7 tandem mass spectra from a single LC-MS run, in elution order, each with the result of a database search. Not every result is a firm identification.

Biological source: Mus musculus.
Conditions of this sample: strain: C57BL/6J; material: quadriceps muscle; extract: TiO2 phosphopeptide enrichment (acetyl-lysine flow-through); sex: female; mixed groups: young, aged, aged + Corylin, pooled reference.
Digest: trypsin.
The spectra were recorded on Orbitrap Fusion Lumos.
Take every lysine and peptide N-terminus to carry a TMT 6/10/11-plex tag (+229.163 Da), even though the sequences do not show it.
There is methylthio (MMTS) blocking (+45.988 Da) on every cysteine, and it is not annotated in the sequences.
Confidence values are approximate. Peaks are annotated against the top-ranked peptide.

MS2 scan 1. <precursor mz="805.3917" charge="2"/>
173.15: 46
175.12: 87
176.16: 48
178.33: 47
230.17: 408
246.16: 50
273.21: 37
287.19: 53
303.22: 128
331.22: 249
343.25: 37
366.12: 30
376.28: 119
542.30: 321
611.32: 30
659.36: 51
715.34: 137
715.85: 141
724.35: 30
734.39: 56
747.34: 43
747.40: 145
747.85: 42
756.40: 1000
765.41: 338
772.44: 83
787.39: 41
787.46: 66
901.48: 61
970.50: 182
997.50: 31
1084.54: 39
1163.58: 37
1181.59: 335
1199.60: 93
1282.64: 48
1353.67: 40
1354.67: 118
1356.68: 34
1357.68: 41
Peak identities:
  175.12 y1 +R
  246.16 y2 +A
  542.30 y5 +PAQ
  331.22 b1 +T
  659.36 b5
  772.44 b6 +L
  901.48 b7 +E
  611.32 y6-H3PO4
  997.50 y10-H3PO4
  1084.54 y11-H3PO4
  1181.59 y12-H3PO4
  970.50 b8-H3PO4
  303.22 a1
  756.40 precursor-H3PO4²⁺
  230.17 tag ion
Putative IDs:
- TPSGSLES[Phospho]PAQAR - 0.99
PTMs: phosphorylation on S8; Molecular formula: C61[13C]4H110N18[15N]O26P; Share of listed intensity explained: 62%; Termini: one end was not made by the enzyme

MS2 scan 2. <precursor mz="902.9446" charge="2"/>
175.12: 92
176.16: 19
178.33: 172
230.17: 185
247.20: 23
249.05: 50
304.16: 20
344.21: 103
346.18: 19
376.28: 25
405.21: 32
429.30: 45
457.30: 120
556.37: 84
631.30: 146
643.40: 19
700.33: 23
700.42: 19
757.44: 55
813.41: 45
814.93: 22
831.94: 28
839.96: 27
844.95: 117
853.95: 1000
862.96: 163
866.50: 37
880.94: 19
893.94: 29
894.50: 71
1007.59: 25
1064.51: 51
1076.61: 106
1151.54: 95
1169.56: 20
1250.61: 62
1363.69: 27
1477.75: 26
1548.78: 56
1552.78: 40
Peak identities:
  175.12 y1 +R
  304.16 y2 +E
  405.21 y3 +T
  631.30 y5 +PQ[Deamidated]
  344.21 b1 +N
  457.30 b2 +L
  556.37 b3 +V
  643.40 b4 +S
  700.42 b5 +G
  757.44 b6 +G
  894.50 b7 +H
  1007.59 b8 +L
  700.33 y6-H3PO4
  813.41 y7-H3PO4
  1064.51 y10-H3PO4
  1151.54 y11-H3PO4
  1250.61 y12-H3PO4
  1363.69 y13-H3PO4
  1076.61 b9-H3PO4
  429.30 a2
  866.50 a7
  853.95 precursor-H3PO4²⁺
  893.94 precursor-H2O²⁺
  230.17 tag ion
Putative IDs:
- NLVSGGHLS[Phospho]PQ[Deamidated]TER - 0.90
PTMs: phosphorylation on S9 and deamidation on Q11; Molecular formula: C70[13C]4H123N21[15N]O28P; Share of listed intensity explained: 75%

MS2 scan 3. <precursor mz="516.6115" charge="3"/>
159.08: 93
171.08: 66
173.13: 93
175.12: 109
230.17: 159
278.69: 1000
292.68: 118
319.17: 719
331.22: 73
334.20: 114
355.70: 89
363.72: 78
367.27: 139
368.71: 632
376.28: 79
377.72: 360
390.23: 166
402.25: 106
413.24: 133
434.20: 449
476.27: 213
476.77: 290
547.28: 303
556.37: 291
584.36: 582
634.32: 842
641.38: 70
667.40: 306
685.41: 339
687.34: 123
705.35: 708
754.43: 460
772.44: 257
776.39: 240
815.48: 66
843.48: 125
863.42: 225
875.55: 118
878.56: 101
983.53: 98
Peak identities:
  175.12 y1 +R
  319.17 y3 +GS
  434.20 y4 +D
  547.28 y5 +I
  634.32 y6 +S
  705.35 y7 +A
  776.39 y8 +A
  863.42 y9 +S
  331.22 b1 +T
  402.25 b2 +A
  584.36 b4 +S[Dehydrated]L
  685.41 b5 +T
  772.44 b6 +S
  843.48 b7 +A
  687.34 y7-H2O
  667.40 b5-H2O
  754.43 b6-H2O
  983.53 b9-H2O
  556.37 a4
  815.48 a7
  159.08 int(SA)
  230.17 tag ion
Putative IDs:
- TAS[Dehydrated]LTSAASIDGSR - 0.85
PTMs: dehydration on S3; Molecular formula: C61[13C]4H111N18[15N]O24; Share of listed intensity explained: 63%

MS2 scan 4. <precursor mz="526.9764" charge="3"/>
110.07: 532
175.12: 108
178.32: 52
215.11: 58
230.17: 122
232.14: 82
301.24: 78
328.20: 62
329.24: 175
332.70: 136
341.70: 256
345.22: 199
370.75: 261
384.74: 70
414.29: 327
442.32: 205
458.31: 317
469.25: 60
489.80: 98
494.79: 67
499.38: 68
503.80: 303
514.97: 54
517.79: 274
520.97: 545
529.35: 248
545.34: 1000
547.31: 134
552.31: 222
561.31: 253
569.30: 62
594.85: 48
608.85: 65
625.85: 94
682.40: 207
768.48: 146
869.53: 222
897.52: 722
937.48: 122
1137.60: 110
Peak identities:
  175.12 y1 +R
  232.14 y2 +G
  345.22 y3 +I
  458.31 y4 +I
  545.34 y5 +S
  682.40 y6 +H
  341.70 y6²⁺
  937.48 y9 +S[Dehydrated]GE
  469.25 y9²⁺
  1137.60 y11 +SL
  569.30 y11²⁺
  625.85 y12²⁺ +I
  329.24 b1 +V
  442.32 b2 +I
  529.35 b3 +S
  768.48 b6 +LS[Dehydrated]G
  897.52 b7 +E
  517.79 b8²⁺ +H
  561.31 b9²⁺ +S
  215.11 y2-NH3
  328.20 y3-NH3
  332.70 y6-H2O²⁺
  552.31 b9-H2O²⁺
  608.85 b10-H2O²⁺
  301.24 a1
  869.53 a7
  520.97 precursor-H2O³⁺
  110.07 imm. H
  230.17 tag ion
Putative IDs:
- VISLS[Dehydrated]GEHSIIGR - 0.85
PTMs: dehydration on S5; Molecular formula: C67[13C]4H120N19[15N]O20; Share of listed intensity explained: 82%

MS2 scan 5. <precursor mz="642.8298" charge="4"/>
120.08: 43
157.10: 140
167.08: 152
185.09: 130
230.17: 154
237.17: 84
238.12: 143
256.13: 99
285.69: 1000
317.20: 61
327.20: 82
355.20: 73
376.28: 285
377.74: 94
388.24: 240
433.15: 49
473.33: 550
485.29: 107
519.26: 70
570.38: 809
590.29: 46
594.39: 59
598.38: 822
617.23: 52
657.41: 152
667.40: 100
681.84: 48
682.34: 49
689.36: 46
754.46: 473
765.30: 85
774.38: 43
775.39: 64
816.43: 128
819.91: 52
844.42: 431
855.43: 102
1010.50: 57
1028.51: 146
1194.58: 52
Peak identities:
  376.28 y1 +K
  473.33 y2 +P
  237.17 y2²⁺
  570.38 y3 +P
  285.69 y3²⁺
  657.41 y4 +S
  754.46 y5 +P
  377.74 y5²⁺
  317.20 b1 +S
  388.24 b2 +A
  485.29 b3 +P
  598.38 b4 +I
  844.42 b6 +PC
  1028.51 b8 +PS
  1010.50 b8-H2O
  1194.58 b10-H3PO4
  816.43 a6
  157.10 int(PS-CO)
  167.08 int(PS-H2O)
  185.09 int(PS)
  238.12 int(APS-H2O)
  256.13 int(APS)
  355.20 int(PSAV)
  433.15 int(PS[Phospho]PA)
  617.23 int(PSPS[Phospho]PA)
  230.17 tag ion
Putative IDs:
- SAPIPCPSPS[Phospho]PAPSAVPSPPK - 0.90
PTMs: phosphorylation on S10; Molecular formula: C106[13C]8H185N24[15N]2O34PS2; Share of listed intensity explained: 88%; Termini: one end was not made by the enzyme

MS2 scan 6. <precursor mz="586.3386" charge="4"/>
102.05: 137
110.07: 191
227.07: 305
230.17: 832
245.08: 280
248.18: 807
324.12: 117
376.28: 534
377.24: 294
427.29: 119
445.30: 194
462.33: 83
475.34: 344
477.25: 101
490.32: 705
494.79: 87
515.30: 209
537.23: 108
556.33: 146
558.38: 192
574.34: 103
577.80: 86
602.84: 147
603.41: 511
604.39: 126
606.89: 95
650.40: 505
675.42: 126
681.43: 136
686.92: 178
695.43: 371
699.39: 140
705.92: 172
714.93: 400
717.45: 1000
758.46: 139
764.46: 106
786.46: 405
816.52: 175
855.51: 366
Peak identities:
  376.28 y1 +K
  475.34 y2 +V
  604.39 y3 +E
  675.42 y4 +A
  477.25 y6²⁺ +PT[Phospho]
  699.39 y8²⁺ +SK
  377.24 b1 +F
  490.32 b2 +I
  603.41 b3 +L
  717.45 b4 +N
  816.52 b5 +V
  695.43 b8²⁺ +Q[Deamidated]SK
  758.46 y5-H3PO4
  855.51 y6-H3PO4
  606.89 y7-H3PO4²⁺
  650.40 y8-H3PO4²⁺
  714.93 y9-H3PO4²⁺
  764.46 y10-H3PO4²⁺
  686.92 b8-NH3²⁺
  462.33 a2
  427.29 int(SK-H2O)
  445.30 int(SK)
  556.33 int(Q[Deamidated]SK-H2O)
  574.34 int(Q[Deamidated]SK)
  102.05 imm. E
  230.17 tag ion
Putative IDs:
- FILNVQ[Deamidated]SKPT[Phospho]AEVK - 0.90
PTMs: deamidation on Q6 and phosphorylation on T10; Molecular formula: C96[13C]12H180N20[15N]3O31P; Share of listed intensity explained: 71%

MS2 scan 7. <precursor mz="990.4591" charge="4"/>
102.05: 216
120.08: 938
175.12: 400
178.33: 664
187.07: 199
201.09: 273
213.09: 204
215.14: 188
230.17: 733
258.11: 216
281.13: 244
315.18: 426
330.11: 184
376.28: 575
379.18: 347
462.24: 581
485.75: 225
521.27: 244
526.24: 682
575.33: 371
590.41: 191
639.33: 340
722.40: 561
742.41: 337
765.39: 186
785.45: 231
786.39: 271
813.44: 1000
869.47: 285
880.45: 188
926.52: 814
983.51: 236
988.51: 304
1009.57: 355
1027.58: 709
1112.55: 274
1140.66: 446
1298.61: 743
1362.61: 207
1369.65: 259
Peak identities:
  175.12 y1 +R
  379.18 y3 +GM[Oxidation]
  526.24 y4 +F
  639.33 y5 +I
  786.39 y6 +F
  1362.61 y11
  315.18 y3-CH4SO
  462.24 y4-CH4SO
  575.33 y5-CH4SO
  722.40 y6-CH4SO
  869.47 y7-CH4SO
  983.51 y8-CH4SO
  1112.55 y9-CH4SO
  1298.61 y11-CH4SO
  1369.65 y12-CH4SO
  258.11 int(EAG)
  102.05 imm. E
  120.08 imm. F
  230.17 tag ion
Putative IDs:
- FMLN[Deamidated]GALTIGTMDGANVEMAEEAGEENFFIFGM[Oxidation]R - 0.45
- FMLNGALTIGTMDGANVEMAEEAGEENFFIFGM[Oxidation]R via the M+1 peak - 0.05
- FMLNGALTIGTMDGAN[Deamidated]VEMAEEAGEENFFIFGM[Oxidation]R - 0.05